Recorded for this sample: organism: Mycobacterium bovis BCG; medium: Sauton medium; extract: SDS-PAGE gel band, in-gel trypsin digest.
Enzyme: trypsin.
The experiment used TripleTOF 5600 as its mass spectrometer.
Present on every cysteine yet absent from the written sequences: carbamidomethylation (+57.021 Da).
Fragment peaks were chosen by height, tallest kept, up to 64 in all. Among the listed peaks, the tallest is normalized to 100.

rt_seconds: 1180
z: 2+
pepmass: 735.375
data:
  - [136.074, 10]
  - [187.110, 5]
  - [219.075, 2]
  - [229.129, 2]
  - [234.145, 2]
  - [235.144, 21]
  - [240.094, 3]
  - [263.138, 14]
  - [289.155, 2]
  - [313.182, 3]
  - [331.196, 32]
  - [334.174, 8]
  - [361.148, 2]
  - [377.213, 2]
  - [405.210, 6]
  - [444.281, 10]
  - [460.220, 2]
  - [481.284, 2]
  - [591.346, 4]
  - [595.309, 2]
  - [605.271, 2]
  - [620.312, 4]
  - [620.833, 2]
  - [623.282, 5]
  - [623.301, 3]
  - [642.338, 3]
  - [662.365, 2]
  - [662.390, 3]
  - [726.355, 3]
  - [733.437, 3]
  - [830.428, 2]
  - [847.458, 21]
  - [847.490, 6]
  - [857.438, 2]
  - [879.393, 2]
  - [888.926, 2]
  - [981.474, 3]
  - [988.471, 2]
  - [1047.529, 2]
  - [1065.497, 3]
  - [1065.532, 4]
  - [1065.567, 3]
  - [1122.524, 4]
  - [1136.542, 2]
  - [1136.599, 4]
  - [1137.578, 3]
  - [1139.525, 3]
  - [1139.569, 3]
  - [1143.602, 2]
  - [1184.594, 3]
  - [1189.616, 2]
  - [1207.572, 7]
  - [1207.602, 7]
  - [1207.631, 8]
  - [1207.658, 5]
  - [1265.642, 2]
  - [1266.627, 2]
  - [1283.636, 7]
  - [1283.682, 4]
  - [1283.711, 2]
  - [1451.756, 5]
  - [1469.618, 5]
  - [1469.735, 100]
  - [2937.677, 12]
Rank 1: YVAAW[Dioxidation]NAAFLPSK
Est. probability: 0.90
Alternative assignments: none close
Mods: dioxidation on W5; Calculated mass: 1468.7351 Da; Share of listed intensity explained: 69%; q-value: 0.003; Measured neutral mass: 1468.735 Da; Order not fixed by the main ion series: Y1-V2, S12-K13
Peaks accounted for: Imm-Y (136.074); y2 (234.145); a2 (235.144); b2 (263.138); y3-H2O (313.182); y3 (331.196); b3 (334.174); internal-AAW[Dioxidation] (361.148); a4 (377.213); b4 (405.210); y4 (444.281); internal-VAAW[Dioxidation] (460.220); y5 (591.346); y11-H2O 2+ (595.309); b5-H2O (605.271); b5 (623.282); y6 (662.390); precursor-H2O 2+ (726.355); y7 (733.437); y8-NH3 (830.428); y8 (847.458); b8 (879.393); y9-H2O (1047.529); y9 (1065.532); b10-NH3 (1122.524); b10 (1139.569); y11-H2O (1189.616); y11 (1207.602); precursor (1469.735)